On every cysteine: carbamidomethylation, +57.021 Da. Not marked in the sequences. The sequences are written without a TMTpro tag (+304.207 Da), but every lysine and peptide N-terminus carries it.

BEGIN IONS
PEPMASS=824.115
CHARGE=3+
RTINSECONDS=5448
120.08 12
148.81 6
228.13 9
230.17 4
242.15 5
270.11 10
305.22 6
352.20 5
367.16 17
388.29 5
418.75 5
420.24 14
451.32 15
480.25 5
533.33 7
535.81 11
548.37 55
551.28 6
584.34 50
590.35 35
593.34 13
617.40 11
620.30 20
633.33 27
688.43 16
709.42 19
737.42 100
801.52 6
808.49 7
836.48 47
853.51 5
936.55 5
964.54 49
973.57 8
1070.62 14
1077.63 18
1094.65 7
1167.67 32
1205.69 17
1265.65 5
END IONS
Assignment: DLGFVQLQPPGDLAS(ph)PK (confidence 99%)
Molecular formula: C97[13C]14H179N22[15N]4O34P; Calculated monoisotopic mass: 2469.3166 Da; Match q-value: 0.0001; Protein: Erythrocyte membrane protein band 4.1 like 1 (Epb41l1, E9PV14); Neutral mass: 2469.323 Da; Residues whose order the peaks leave open: P9-S15
Peak assignments: 451.32 (y1), 548.37 (y2), 1265.65 (y9), 633.33 (y9²⁺), 420.24 (b1), 533.33 (b2), 590.35 (b3), 737.42 (b4), 836.48 (b5), 964.54 (b6), 1077.63 (b7), 1205.69 (b8), 617.40 (y3-H3PO4), 688.43 (y4-H3PO4), 801.52 (y5-H3PO4), 973.57 (y7-H3PO4), 1070.62 (y8-H3PO4), 535.81 (y8-H3PO4²⁺), 1167.67 (y9-H3PO4), 584.34 (y9-H3PO4²⁺), 709.42 (a4), 808.49 (a5), 936.55 (a6), 228.13 (internal VQ), 242.15 (internal QL), 270.11 (internal PGD), 367.16 (internal PPGD), 480.25 (internal PPGDL), 551.28 (internal PPGDLA), 120.08 (imm(F)), 305.22 (whole tag)

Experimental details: The sample derives from Mus musculus. Recorded for this sample: strain: C57BL/6J; material: substantia nigra; extract: phosphopeptide enrichment (Fe-NTA); method: TMTpro multiplex, Orbitrap LC-MS/MS; mixed conditions: alpha-synuclein monomer or preformed fibril injection, normoxia (21% oxygen) or hypoxia (11% oxygen). Protease for the digest: trypsin. Dissociation method: HCD.